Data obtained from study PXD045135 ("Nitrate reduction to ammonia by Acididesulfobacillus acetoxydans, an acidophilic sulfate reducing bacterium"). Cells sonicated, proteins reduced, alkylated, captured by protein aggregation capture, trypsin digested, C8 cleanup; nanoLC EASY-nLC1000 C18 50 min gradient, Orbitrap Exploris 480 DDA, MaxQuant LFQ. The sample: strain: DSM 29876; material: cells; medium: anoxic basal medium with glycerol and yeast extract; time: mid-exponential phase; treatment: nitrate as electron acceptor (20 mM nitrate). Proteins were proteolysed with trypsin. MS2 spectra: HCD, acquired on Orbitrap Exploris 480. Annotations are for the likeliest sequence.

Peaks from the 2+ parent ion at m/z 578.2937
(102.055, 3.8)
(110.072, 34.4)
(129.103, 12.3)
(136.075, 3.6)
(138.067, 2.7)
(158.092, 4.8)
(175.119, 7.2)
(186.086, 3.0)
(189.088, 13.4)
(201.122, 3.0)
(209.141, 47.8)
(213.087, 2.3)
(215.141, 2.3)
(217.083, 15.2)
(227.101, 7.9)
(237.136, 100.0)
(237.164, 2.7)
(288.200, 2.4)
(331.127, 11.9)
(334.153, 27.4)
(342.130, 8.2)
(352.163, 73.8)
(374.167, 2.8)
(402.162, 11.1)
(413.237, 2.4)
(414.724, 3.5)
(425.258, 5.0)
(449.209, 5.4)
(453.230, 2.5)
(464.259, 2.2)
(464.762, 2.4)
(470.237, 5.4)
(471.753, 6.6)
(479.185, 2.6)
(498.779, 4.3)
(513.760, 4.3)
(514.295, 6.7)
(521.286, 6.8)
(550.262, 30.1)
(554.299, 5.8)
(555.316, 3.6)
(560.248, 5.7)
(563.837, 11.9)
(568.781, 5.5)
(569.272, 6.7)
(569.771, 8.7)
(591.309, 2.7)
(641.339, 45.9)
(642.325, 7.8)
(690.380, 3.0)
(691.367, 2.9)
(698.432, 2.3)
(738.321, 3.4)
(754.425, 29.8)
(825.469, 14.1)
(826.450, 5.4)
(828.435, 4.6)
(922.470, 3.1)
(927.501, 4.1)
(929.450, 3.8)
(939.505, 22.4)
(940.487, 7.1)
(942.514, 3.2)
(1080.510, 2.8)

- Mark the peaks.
  175.119 y1, 288.200 y2, 425.258 y3, 554.299 y4, 641.339 y5, 754.425 y6, 825.469 y7, 413.237 y7++, 939.505 y8, 217.083 b2, 331.127 b3, 402.162 b4, 158.092 y1-NH3, 922.470 y8-NH3, 189.088 a2, 374.167 a4, 569.771 p-NH3++, 102.055 imm. E, 110.072 imm. H

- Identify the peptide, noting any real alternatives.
  SENALSEHLR
Posterior probability: 99%

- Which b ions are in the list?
  b2, b3 and b4.

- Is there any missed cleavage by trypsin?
  No site was missed.